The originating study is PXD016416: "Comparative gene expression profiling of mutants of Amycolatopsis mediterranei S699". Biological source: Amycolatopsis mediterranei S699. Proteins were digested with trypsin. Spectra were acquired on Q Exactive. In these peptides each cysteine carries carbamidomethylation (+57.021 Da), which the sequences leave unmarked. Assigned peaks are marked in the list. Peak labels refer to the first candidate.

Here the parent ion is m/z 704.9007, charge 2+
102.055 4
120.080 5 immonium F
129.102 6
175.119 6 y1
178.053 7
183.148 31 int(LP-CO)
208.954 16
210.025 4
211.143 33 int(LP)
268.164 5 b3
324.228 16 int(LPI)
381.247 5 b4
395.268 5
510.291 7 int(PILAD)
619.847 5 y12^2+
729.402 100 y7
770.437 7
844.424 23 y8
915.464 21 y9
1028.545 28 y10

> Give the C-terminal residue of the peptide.
R (arginine).

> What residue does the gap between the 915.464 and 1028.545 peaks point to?
The spacing of 113.081 matches leucine or isoleucine (L/I), whose residue mass is 113.084.

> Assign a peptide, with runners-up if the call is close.
GLPILADPAAPFAR
P(correct): 99%

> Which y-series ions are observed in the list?
y1, y7, y8, y9, y10 and y12.

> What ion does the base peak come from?
The peak at m/z 729.402 belongs to y7, i.e. the last 7 residues (PAAPFAR), charge 1+.